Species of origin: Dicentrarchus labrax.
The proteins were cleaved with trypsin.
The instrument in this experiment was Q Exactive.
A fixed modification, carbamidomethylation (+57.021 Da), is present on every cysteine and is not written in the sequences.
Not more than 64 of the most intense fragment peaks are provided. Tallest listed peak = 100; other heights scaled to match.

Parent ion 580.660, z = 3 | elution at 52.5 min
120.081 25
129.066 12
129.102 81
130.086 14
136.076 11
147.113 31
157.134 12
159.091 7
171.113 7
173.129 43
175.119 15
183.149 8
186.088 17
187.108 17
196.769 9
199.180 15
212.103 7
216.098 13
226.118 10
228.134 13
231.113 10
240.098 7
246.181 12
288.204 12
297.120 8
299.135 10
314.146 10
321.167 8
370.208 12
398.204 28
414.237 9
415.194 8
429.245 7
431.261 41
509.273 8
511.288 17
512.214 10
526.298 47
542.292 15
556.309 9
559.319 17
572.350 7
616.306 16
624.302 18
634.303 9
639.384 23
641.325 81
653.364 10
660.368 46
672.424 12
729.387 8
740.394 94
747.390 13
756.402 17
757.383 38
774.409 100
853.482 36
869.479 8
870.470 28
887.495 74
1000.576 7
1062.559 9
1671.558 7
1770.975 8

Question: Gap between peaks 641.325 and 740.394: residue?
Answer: Subtraction gives 99.069, which matches the residue mass of valine (V) (99.068).

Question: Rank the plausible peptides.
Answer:
1) DVKPSNVLINTQGQVK	confident, 99%

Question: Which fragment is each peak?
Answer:
ion	m/z
y1-H2O	129.102
y1-NH3	130.086
y1	147.113
internal QG	186.088
a2	187.108
internal NT	216.098
internal IN	228.134
y2	246.181
internal PSN	299.135
internal QGQ	314.146
b6++	321.167
internal PSNV	398.204
y4-NH3	414.237
internal TQGQ	415.194
y4	431.261
b5-H2O	509.273
internal PSNVL	511.288
y5-NH3	542.292
y5	559.319
b6-NH3	624.302
b6	641.325
y6	660.368
b7	740.394
y7-H2O	756.402
y7-NH3	757.383
y7	774.409
b8	853.482
y8-H2O	869.479
y8-NH3	870.470
y8	887.495
y9	1000.576

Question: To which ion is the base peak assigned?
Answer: The ion y7 accounts for m/z 774.409: the last 7 residues (NTQGQVK), charge 1+.

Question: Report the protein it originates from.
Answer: mitogen-activated protein kinase kinase (map2k6, A0A8P4GPB1), residues 203 to 218; it is shared, with other genes numbering 1.

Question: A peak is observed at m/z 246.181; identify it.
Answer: You are looking at y2 at m/z 246.181, which corresponds to the last 2 residues (VK), charge 1+.

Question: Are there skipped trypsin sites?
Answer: Zero missed sites.